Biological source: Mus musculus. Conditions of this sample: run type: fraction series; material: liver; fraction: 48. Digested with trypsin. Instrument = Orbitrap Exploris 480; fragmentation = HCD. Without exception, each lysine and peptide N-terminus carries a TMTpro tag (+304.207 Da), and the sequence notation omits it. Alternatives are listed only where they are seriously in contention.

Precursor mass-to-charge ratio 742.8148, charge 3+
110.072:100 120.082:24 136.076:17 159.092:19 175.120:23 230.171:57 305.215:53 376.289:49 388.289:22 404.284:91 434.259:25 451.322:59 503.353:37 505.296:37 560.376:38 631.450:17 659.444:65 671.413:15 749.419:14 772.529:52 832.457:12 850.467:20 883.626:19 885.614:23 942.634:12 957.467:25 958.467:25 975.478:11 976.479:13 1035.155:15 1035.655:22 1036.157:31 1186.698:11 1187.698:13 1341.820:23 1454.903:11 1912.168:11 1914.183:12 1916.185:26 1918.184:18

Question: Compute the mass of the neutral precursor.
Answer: From (m/z − 1.00728) × 3 we get 2225.423 Da.

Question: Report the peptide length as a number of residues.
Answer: The peptide is 12 residues long.

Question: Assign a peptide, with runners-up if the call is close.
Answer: VVGVLLGSWQKK (0.99)

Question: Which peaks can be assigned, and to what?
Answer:
- y1, 451.322
- y2, 883.626
- y6, 1341.820
- y6^2, 671.413
- y7, 1454.903
- b1, 404.284
- b2, 503.353
- b3, 560.376
- b4, 659.444
- b5, 772.529
- b6, 885.614
- b7, 942.634
- a1, 376.289
- a4, 631.450
- W immonium, 159.092
- whole tag, 305.215

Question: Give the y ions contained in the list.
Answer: y1, y2, y6 and y7.